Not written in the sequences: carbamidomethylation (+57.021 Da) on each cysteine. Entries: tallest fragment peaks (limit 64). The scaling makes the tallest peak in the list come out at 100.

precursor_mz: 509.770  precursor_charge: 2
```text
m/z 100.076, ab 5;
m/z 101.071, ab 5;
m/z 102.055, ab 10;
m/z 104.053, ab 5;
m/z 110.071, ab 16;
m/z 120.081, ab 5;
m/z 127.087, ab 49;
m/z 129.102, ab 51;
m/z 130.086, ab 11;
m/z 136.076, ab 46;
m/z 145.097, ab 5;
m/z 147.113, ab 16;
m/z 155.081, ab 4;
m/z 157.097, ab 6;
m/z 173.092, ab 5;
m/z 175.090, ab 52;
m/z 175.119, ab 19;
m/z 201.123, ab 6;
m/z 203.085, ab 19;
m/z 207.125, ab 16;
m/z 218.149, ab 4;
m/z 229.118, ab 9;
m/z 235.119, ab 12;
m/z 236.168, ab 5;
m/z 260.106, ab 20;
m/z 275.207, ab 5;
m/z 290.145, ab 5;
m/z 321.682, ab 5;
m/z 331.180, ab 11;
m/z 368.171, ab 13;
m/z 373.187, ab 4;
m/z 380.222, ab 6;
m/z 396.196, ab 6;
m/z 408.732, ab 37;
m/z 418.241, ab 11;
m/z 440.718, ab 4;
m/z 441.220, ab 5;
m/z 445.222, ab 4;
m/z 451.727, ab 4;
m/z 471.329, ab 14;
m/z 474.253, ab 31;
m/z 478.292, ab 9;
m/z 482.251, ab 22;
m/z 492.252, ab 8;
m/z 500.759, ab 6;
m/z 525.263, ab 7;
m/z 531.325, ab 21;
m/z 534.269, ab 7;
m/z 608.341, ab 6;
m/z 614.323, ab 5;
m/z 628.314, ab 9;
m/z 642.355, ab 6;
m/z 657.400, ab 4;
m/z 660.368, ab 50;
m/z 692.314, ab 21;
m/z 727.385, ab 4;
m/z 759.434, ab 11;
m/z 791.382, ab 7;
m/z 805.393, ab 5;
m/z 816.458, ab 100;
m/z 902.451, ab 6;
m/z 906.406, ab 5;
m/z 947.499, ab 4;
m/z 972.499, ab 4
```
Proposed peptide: AMGVELKDR
ID confidence: high
Explained intensity: 54% | Bonds covered: 8 of 8 | Precursor neutral mass: 1017.525 Da | Order taken from the database: none
Peak annotations:
```text
m/z 100.076, ab 5, ann unknown;
m/z 101.071, ab 5, ann unknown;
m/z 102.055, ab 10, ann imm(E);
m/z 104.053, ab 5, ann imm(M);
m/z 110.071, ab 16, ann unknown;
m/z 120.081, ab 5, ann unknown;
m/z 127.087, ab 49, ann unknown;
m/z 129.102, ab 51, ann int(GV-CO);
m/z 130.086, ab 11, ann unknown;
m/z 136.076, ab 46, ann unknown;
m/z 145.097, ab 5, ann unknown;
m/z 147.113, ab 16, ann unknown;
m/z 155.081, ab 4, ann unknown;
m/z 157.097, ab 6, ann int(GV);
m/z 173.092, ab 5, ann unknown;
m/z 175.090, ab 52, ann a2;
m/z 175.119, ab 19, ann y1;
m/z 201.123, ab 6, ann int(VE-CO);
m/z 203.085, ab 19, ann b2;
m/z 207.125, ab 16, ann unknown;
m/z 218.149, ab 4, ann unknown;
m/z 229.118, ab 9, ann int(VE);
m/z 235.119, ab 12, ann unknown;
m/z 236.168, ab 5, ann unknown;
m/z 260.106, ab 20, ann b3;
m/z 275.207, ab 5, ann unknown;
m/z 290.145, ab 5, ann y2;
m/z 321.682, ab 5, ann y5-H2O++;
m/z 331.180, ab 11, ann unknown;
m/z 368.171, ab 13, ann unknown;
m/z 373.187, ab 4, ann unknown;
m/z 380.222, ab 6, ann y6++;
m/z 396.196, ab 6, ann unknown;
m/z 408.732, ab 37, ann y7++;
m/z 418.241, ab 11, ann y3;
m/z 440.718, ab 4, ann unknown;
m/z 441.220, ab 5, ann unknown;
m/z 445.222, ab 4, ann unknown;
m/z 451.727, ab 4, ann unknown;
m/z 471.329, ab 14, ann unknown;
m/z 474.253, ab 31, ann y8++;
m/z 478.292, ab 9, ann unknown;
m/z 482.251, ab 22, ann unknown;
m/z 492.252, ab 8, ann unknown;
m/z 500.759, ab 6, ann unknown;
m/z 525.263, ab 7, ann unknown;
m/z 531.325, ab 21, ann y4;
m/z 534.269, ab 7, ann unknown;
m/z 608.341, ab 6, ann unknown;
m/z 614.323, ab 5, ann unknown;
m/z 628.314, ab 9, ann unknown;
m/z 642.355, ab 6, ann y5-H2O;
m/z 657.400, ab 4, ann unknown;
m/z 660.368, ab 50, ann y5;
m/z 692.314, ab 21, ann unknown;
m/z 727.385, ab 4, ann unknown;
m/z 759.434, ab 11, ann y6;
m/z 791.382, ab 7, ann unknown;
m/z 805.393, ab 5, ann unknown;
m/z 816.458, ab 100, ann y7;
m/z 902.451, ab 6, ann unknown;
m/z 906.406, ab 5, ann unknown;
m/z 947.499, ab 4, ann y8;
m/z 972.499, ab 4, ann unknown
```

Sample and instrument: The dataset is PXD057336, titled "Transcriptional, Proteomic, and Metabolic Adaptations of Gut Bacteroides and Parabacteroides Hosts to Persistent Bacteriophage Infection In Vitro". Digested with trypsin. Note that the data were acquired on Orbitrap Exploris 480 with HCD fragmentation.